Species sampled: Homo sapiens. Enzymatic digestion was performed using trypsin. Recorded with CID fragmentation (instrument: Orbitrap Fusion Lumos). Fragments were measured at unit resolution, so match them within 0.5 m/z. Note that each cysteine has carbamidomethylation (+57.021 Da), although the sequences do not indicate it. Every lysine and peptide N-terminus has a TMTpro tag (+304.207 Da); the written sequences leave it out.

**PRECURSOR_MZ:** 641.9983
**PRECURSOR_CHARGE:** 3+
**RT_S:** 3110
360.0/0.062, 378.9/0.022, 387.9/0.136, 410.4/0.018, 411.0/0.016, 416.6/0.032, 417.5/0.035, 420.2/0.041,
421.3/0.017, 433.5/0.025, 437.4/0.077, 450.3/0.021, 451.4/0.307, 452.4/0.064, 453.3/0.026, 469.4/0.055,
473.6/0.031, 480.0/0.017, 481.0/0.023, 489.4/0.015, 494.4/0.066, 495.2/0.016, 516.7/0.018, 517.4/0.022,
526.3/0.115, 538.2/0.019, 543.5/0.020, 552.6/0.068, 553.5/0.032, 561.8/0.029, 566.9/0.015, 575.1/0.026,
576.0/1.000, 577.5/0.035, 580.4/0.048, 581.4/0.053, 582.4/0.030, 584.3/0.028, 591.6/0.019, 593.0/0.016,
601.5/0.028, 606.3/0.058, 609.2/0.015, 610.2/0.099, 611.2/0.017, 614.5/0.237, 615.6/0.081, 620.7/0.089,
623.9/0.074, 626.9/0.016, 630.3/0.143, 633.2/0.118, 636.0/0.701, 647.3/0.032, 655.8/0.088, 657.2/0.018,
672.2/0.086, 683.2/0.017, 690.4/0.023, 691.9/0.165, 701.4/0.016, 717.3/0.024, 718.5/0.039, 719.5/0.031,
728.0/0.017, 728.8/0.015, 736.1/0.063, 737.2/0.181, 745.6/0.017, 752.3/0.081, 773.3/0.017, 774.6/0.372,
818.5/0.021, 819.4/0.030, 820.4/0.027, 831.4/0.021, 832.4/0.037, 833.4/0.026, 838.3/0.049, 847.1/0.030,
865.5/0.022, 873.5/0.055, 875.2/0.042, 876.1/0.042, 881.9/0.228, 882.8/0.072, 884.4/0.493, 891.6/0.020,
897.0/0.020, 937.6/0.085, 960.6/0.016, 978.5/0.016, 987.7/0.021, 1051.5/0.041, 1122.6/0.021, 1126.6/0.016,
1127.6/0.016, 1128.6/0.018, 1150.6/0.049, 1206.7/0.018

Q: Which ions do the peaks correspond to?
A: 451.4 [y1]; 614.5 [y2]; 774.6 [y3]; 387.9 [y3++]; 873.5 [y4]; 987.7 [y5]; 494.4 [y5++]; 937.6 [b6]; 1051.5 [b7]; 526.3 [b7++]; 1150.6 [b8]; 576.0 [b8++]; 655.8 [b9++]; 636.0 [parent-H2O+++]; 452.4 [y1 isotope]; 615.6 [y2 isotope]

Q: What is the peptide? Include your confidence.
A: AM[Oxidation]EGEVNVCYK (0.99)

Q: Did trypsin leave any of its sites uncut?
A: No.

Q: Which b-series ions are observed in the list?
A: b6, b7, b8 and b9.

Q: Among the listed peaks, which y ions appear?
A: y1, y2, y3, y4 and y5.

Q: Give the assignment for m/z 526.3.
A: It is b7++ at m/z 526.3: the first 7 residues (AMEGEVN), charge 2+.